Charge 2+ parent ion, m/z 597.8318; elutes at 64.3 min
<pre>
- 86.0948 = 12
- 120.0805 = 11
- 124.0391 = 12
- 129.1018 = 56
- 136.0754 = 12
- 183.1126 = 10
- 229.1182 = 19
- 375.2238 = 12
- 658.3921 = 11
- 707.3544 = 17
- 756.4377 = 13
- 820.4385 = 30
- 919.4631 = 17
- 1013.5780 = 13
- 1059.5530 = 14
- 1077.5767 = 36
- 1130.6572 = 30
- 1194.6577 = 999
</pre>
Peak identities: 86.0948 imm(L/I), 120.0805 imm(F), 229.1182 y2-H2O, 375.2238 y3, 707.3544 b6, 756.4377 b7-CH4SO, 820.4385 b7, 1013.5780 b9-CH4SO, 1059.5530 b9-H2O, 1077.5767 b9, 1194.6577 p
Candidate: GM[+15.9949]FKNLLKEV (good, 90%)
Modified residues: oxidation on M2
Calculated mass: 1193.6478 Da
Precursor error: +1.0 ppm
Backbone bonds with an ion: 3 of 9
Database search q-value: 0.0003
From protein: DNA-directed RNA polymerase II subunit RPB2 (POLR2B, P30876)
Organism: Homo sapiens
Observed mass: 1193.649 Da

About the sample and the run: Origin (species): Homo sapiens. No digest: the peptides were measured without adding a protease. Mass spectrometer used: Orbitrap Fusion.